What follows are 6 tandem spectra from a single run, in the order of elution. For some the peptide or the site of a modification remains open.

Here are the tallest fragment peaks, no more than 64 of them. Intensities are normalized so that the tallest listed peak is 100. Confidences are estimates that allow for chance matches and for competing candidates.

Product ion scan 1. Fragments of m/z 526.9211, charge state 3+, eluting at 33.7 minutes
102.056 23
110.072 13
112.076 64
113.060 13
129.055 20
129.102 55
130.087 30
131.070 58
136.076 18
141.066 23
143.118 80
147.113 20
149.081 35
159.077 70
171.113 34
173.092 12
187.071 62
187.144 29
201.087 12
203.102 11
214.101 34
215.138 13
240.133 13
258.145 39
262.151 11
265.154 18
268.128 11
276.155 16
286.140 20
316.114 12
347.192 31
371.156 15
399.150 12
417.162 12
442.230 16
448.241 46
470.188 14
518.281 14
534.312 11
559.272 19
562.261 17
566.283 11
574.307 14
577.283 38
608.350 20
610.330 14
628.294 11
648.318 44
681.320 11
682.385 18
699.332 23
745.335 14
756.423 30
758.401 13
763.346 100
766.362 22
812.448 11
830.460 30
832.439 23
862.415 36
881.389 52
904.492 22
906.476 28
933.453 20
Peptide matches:
#1 GETTTK[+27.9949]AVDAETAEK (40%)
#2 [+27.9949]-GETTTKAVDAETAEK (30%)
#3 GET[+27.9949]TTKAVDAETAEK (15%)
#4 another sequence or form (15%)
Explained peaks (top candidate):
102.056 23 immonium E
110.072 13 n/a
112.076 64 n/a
113.060 13 n/a
129.055 20 n/a
129.102 55 y1-H2O
130.087 30 y1-NH3
131.070 58 n/a
136.076 18 n/a
141.066 23 n/a
143.118 80 n/a
147.113 20 y1
149.081 35 n/a
159.077 70 a2
171.113 34 n/a
173.092 12 n/a
187.071 62 b2
187.144 29 n/a
201.087 12 n/a
203.102 11 n/a
214.101 34 n/a
215.138 13 n/a
240.133 13 n/a
258.145 39 y2-H2O
262.151 11 n/a
265.154 18 n/a
268.128 11 n/a
276.155 16 y2
286.140 20 int. AVD
316.114 12 int. DAE
347.192 31 y3
371.156 15 b4-H2O
399.150 12 n/a
417.162 12 int. DAET
442.230 16 int. K[+27.9949]AVD
448.241 46 y4
470.188 14 n/a
518.281 14 n/a
534.312 11 n/a
559.272 19 y5-H2O
562.261 17 n/a
566.283 11 n/a
574.307 14 n/a
577.283 38 y5
608.350 20 n/a
610.330 14 n/a
628.294 11 b6-H2O
648.318 44 y6
681.320 11 n/a
682.385 18 n/a
699.332 23 b7-H2O
745.335 14 y7-H2O
756.423 30 n/a
758.401 13 n/a
763.346 100 y7
766.362 22 n/a
812.448 11 n/a
830.460 30 n/a
832.439 23 n/a
862.415 36 y8
881.389 52 n/a
904.492 22 n/a
906.476 28 n/a
933.453 20 y9

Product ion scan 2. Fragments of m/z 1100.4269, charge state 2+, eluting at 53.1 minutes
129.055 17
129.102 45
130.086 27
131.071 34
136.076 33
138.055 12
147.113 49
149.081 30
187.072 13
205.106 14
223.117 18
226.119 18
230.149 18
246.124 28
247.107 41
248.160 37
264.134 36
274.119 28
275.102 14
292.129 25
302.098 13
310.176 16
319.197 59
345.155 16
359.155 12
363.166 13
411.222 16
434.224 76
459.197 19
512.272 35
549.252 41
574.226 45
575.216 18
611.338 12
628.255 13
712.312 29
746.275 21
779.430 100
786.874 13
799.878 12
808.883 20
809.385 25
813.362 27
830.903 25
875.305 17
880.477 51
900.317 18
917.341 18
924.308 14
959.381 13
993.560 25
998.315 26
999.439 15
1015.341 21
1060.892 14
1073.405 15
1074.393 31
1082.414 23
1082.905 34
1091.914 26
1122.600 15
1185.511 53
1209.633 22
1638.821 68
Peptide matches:
#1 QYANDNGVDGEWTYDDATK + a calcium ion in place of two protons (+37.947 Da) (site open) (90%)
Explained peaks:
129.055 17 n/a
129.102 45 y1-H2O
130.086 27 y1-NH3
131.071 34 n/a
136.076 33 immonium Y
138.055 12 n/a
147.113 49 y1
149.081 30 n/a
187.072 13 int. GE
205.106 14 n/a
223.117 18 n/a
226.119 18 n/a
230.149 18 y2-H2O
246.124 28 n/a
247.107 41 n/a
248.160 37 y2
264.134 36 a2
274.119 28 b2-H2O
275.102 14 b2-NH3
292.129 25 b2
302.098 13 int. DGE
310.176 16 n/a
319.197 59 y3
345.155 16 b3-H2O
359.155 12 n/a
363.166 13 b3
411.222 16 n/a
434.224 76 y4
459.197 19 b4-H2O
512.272 35 n/a
549.252 41 y5
574.226 45 n/a
575.216 18 n/a
611.338 12 n/a
628.255 13 n/a
712.312 29 y6
746.275 21 n/a
779.430 100 n/a
786.874 13 n/a
799.878 12 n/a
808.883 20 n/a
809.385 25 n/a
813.362 27 y7
830.903 25 n/a
875.305 17 n/a
880.477 51 n/a
900.317 18 b8
917.341 18 n/a
924.308 14 n/a
959.381 13 n/a
993.560 25 n/a
998.315 26 b9-NH3
999.439 15 y8
1015.341 21 b9
1060.892 14 n/a
1073.405 15 n/a
1074.393 31 n/a
1082.414 23 n/a
1082.905 34 n/a
1091.914 26 parent-NH3²⁺
1122.600 15 n/a
1185.511 53 y10
1209.633 22 n/a
1638.821 68 n/a

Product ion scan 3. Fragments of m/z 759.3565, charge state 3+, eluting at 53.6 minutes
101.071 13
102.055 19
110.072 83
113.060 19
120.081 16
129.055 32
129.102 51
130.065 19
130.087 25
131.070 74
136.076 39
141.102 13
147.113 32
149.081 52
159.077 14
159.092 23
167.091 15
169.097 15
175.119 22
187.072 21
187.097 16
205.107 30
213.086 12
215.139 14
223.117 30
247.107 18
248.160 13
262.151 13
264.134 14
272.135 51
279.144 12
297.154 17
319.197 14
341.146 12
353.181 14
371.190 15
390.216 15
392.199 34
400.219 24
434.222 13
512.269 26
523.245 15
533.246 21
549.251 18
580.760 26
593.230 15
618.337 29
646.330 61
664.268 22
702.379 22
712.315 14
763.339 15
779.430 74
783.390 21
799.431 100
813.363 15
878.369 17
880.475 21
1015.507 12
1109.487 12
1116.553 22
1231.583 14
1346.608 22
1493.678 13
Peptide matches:
#1 NRD[+14.0157]FVHFDDTSEPPTETVR (40%)
#2 NR[+14.0157]DFVHFDDTSEPPTETVR (35%)
#3 another sequence or form (25%)
Explained peaks (top candidate):
101.071 13 n/a
102.055 19 immonium E
110.072 83 immonium H
113.060 19 n/a
120.081 16 immonium F
129.055 32 n/a
129.102 51 n/a
130.065 19 n/a
130.087 25 n/a
131.070 74 n/a
136.076 39 n/a
141.102 13 n/a
147.113 32 n/a
149.081 52 n/a
159.077 14 n/a
159.092 23 n/a
167.091 15 n/a
169.097 15 n/a
175.119 22 y1
187.072 21 n/a
187.097 16 n/a
205.107 30 n/a
213.086 12 n/a
215.139 14 n/a
223.117 30 n/a
247.107 18 n/a
248.160 13 n/a
262.151 13 n/a
264.134 14 n/a
272.135 51 n/a
279.144 12 n/a
297.154 17 n/a
319.197 14 n/a
341.146 12 n/a
353.181 14 n/a
371.190 15 n/a
390.216 15 n/a
392.199 34 b6²⁺
400.219 24 y7²⁺
434.222 13 n/a
512.269 26 n/a
523.245 15 b8²⁺
533.246 21 n/a
549.251 18 n/a
580.760 26 b9²⁺
593.230 15 n/a
618.337 29 a5
646.330 61 b5
664.268 22 n/a
702.379 22 y6
712.315 14 n/a
763.339 15 n/a
779.430 74 n/a
783.390 21 b6
799.431 100 y7
813.363 15 n/a
878.369 17 n/a
880.475 21 n/a
1015.507 12 y9
1109.487 12 n/a
1116.553 22 y10
1231.583 14 y11
1346.608 22 y12
1493.678 13 y13

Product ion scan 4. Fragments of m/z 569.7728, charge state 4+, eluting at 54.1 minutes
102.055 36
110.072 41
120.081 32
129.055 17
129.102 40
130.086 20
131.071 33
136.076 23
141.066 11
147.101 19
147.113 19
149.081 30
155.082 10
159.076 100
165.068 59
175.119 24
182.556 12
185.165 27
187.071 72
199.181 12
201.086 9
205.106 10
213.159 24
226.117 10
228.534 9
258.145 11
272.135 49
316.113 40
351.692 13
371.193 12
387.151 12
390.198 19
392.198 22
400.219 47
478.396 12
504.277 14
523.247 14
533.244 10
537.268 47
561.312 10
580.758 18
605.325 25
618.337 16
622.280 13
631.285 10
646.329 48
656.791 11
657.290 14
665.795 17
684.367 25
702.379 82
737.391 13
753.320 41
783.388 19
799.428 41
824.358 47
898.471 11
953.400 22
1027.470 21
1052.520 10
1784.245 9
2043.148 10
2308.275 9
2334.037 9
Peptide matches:
#1 NRD[+14.0157]FVHFDDTSEPPTETVR (50%)
#2 NR[+14.0157]DFVHFDDTSEPPTETVR (35%)
#3 another sequence or form (15%)
Explained peaks (top candidate):
102.055 36 immonium E
110.072 41 immonium H
120.081 32 immonium F
129.055 17 n/a
129.102 40 n/a
130.086 20 n/a
131.071 33 n/a
136.076 23 n/a
141.066 11 n/a
147.101 19 n/a
147.113 19 n/a
149.081 30 n/a
155.082 10 n/a
159.076 100 n/a
165.068 59 n/a
175.119 24 y1
182.556 12 n/a
185.165 27 n/a
187.071 72 n/a
199.181 12 n/a
201.086 9 n/a
205.106 10 n/a
213.159 24 n/a
226.117 10 n/a
228.534 9 n/a
258.145 11 n/a
272.135 49 n/a
316.113 40 n/a
351.692 13 y6²⁺
371.193 12 n/a
387.151 12 n/a
390.198 19 n/a
392.198 22 b6²⁺
400.219 47 y7²⁺
478.396 12 n/a
504.277 14 y4
523.247 14 b8²⁺
533.244 10 n/a
537.268 47 n/a
561.312 10 n/a
580.758 18 b9²⁺
605.325 25 y5
618.337 16 a5
622.280 13 b10-H2O²⁺
631.285 10 b10²⁺
646.329 48 b5
656.791 11 n/a
657.290 14 n/a
665.795 17 b11-H2O²⁺
684.367 25 y6-H2O
702.379 82 y6
737.391 13 n/a
753.320 41 n/a
783.388 19 b6
799.428 41 y7
824.358 47 n/a
898.471 11 n/a
953.400 22 n/a
1027.470 21 b8-H2O
1052.520 10 n/a
1784.245 9 n/a
2043.148 10 n/a
2308.275 9 n/a
2334.037 9 n/a

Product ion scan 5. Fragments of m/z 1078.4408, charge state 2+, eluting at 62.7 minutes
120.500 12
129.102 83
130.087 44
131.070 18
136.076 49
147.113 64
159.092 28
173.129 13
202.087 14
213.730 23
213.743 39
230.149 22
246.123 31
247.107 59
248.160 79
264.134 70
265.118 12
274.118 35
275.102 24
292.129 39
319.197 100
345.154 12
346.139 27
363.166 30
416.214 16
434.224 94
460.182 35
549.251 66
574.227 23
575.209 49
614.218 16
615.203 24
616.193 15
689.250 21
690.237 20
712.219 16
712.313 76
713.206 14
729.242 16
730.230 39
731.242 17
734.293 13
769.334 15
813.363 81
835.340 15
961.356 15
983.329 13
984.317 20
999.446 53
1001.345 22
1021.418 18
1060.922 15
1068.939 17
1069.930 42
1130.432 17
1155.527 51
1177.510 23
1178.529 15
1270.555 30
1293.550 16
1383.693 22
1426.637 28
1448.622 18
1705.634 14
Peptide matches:
#1 QYANDNGVDGVWTYDDATK + an aluminium ion in place of three protons (+23.958 Da) (site open) (90%)
Explained peaks:
120.500 12 n/a
129.102 83 y1-H2O
130.087 44 y1-NH3
131.070 18 n/a
136.076 49 immonium Y
147.113 64 y1
159.092 28 immonium W
173.129 13 n/a
202.087 14 n/a
213.730 23 n/a
213.743 39 n/a
230.149 22 y2-H2O
246.123 31 n/a
247.107 59 int. TY-H2O
248.160 79 y2
264.134 70 a2
265.118 12 int. TY
274.118 35 b2-H2O
275.102 24 b2-NH3
292.129 39 b2
319.197 100 y3
345.154 12 b3-H2O
346.139 27 b3-NH3
363.166 30 b3
416.214 16 y4-H2O
434.224 94 y4
460.182 35 b4-NH3
549.251 66 y5
574.227 23 n/a
575.209 49 n/a
614.218 16 n/a
615.203 24 n/a
616.193 15 b5
689.250 21 n/a
690.237 20 n/a
712.219 16 b6-H2O
712.313 76 y6
713.206 14 b6-NH3
729.242 16 n/a
730.230 39 b6
731.242 17 n/a
734.293 13 n/a
769.334 15 n/a
813.363 81 y7
835.340 15 n/a
961.356 15 n/a
983.329 13 n/a
984.317 20 b9-NH3
999.446 53 y8
1001.345 22 b9
1021.418 18 n/a
1060.922 15 n/a
1068.939 17 n/a
1069.930 42 parent-NH3²⁺
1130.432 17 n/a
1155.527 51 y10
1177.510 23 n/a
1178.529 15 n/a
1270.555 30 y11
1293.550 16 n/a
1383.693 22 n/a
1426.637 28 y13
1448.622 18 n/a
1705.634 14 b15-NH3

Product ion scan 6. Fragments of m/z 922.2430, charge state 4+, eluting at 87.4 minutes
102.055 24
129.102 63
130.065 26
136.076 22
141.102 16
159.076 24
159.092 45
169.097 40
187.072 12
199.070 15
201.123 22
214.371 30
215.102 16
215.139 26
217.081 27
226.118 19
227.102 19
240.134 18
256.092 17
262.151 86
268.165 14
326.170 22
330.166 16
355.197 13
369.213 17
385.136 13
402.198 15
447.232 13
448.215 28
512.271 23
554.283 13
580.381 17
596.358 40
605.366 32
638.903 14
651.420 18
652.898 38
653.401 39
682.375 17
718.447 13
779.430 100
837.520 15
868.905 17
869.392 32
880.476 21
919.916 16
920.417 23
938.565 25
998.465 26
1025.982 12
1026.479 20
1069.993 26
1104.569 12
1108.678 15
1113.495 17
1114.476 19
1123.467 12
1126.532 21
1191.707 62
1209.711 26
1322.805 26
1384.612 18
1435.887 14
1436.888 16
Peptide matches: unknown

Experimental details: The sample under study is from Homo sapiens. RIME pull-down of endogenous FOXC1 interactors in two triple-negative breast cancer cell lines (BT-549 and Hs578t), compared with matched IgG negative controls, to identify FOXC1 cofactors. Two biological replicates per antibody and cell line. Sample conditions: strain: Hs578t; material: cells (chromatin lysate); health: triple-negative breast cancer; medium: DMEM/F-12 with 10% FBS; treatment: anti-FOXC1 pull-down; extract: RIME immunoprecipitation, on-bead tryptic digest. Digestion enzyme: trypsin. Acquired on Q Exactive HF with HCD.